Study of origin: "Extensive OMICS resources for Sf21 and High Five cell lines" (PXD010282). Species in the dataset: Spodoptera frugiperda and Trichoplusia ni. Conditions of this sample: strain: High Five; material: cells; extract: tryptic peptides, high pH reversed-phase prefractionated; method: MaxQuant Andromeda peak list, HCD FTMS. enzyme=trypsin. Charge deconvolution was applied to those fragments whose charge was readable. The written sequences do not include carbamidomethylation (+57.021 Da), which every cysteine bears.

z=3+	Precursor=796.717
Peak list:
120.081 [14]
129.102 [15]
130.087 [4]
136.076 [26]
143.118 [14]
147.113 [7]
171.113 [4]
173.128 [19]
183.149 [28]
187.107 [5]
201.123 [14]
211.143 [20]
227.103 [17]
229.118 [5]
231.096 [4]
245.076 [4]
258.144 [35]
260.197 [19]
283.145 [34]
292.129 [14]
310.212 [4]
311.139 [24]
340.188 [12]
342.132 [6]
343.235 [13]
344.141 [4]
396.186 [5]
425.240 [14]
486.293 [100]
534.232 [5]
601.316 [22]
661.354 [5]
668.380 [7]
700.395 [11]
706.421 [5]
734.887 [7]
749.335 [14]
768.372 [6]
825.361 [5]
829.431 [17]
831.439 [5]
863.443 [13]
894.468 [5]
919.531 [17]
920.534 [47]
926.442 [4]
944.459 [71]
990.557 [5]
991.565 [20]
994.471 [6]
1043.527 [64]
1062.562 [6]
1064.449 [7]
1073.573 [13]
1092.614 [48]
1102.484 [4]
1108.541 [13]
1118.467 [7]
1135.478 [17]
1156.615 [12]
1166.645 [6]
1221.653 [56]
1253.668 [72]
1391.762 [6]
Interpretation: YFYQFSNNAPIVDEVDPEIK
ID confidence: near certain
Mods: none | Elemental formula: C111H158N24O35 | Calculated mass: 2387.1321 Da | Share of listed intensity explained: 63% | Bond coverage: 13 of 19 | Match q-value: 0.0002 | Source protein: Fatty-acid amide hydrolase 2-B (LOC113492604, A0A7E5VCC2) | Protein positions: 311-330 | Observed mass: 2387.129 Da | Residues whose order the peaks leave open: Y1-F2, Y3-F5, S6-N8, P17-E18
Peak identities:
147.113,y1 +K
260.197,y2 +I
486.293,y4 +PE
601.316,y5 +D
700.395,y6 +V
829.431,y7 +E
944.459,y8 +D
1043.527,y9 +V
1156.615,y10 +I
1253.668,y11 +P
311.139,b2 +YF
749.335,b5 +YQF
1064.449,b8 +SNN
1135.478,b9 +A
129.102,y1-H2O
130.087,y1-NH3
926.442,y8-H2O
1118.467,b9-NH3
283.145,a2
183.149,int. PI-CO
201.123,int. EV-CO
211.143,int. PI
227.103,int. PE
229.118,int. EV
245.076,int. DE
292.129,int. YQ
310.212,int. PIV
340.188,int. PEI
342.132,int. DPE
425.240,int. PIVD
120.081,F immonium
136.076,Y immonium